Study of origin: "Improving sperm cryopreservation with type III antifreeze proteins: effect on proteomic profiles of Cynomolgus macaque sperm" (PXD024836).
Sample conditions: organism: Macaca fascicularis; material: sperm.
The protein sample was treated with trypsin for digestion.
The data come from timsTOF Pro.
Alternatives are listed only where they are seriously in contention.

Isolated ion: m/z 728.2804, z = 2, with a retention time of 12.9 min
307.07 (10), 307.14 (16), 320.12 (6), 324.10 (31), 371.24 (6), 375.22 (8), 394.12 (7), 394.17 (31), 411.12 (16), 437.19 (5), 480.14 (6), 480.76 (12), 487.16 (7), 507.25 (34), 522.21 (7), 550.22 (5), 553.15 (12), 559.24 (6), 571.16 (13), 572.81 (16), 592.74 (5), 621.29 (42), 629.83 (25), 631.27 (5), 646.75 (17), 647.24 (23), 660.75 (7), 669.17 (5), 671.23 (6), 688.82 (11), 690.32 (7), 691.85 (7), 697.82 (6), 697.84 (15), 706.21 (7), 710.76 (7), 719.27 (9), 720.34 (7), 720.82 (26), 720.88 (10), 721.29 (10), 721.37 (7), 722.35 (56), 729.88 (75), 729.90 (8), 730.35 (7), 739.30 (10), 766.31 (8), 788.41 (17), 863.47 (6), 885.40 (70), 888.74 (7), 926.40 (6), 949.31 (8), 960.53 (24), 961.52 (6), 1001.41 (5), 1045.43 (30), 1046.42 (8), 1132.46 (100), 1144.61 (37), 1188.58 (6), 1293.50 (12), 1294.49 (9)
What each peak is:
307.14 → y2 +C(cam)K
394.17 → y3 +S
507.25 → y4 +L
621.29 → y5 +N
722.35 → y6 +T
885.40 → y7 +Y
1045.43 → y8 +C(cam)
1132.46 → y9 +S
646.75 → y10++ +C(cam)
324.10 → b2 +YC(cam)
411.12 → b3 +S
571.16 → b4 +C(cam)
949.31 → b7 +YTN
553.15 → b4-H2O
719.27 → precursor-H2O++
Suggested sequence: YC(cam)SC(cam)YTNLSC(cam)K
Confidence: 99%
Competing matches: nothing close
Modified residues: carbamidomethylation on C2, carbamidomethylation on C4 and carbamidomethylation on C10
Monoisotopic mass: 1454.5629 Da
Explained intensity: 47%
Cleavages seen: 9 of 10
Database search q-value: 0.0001
Specificity: one end was not made by the enzyme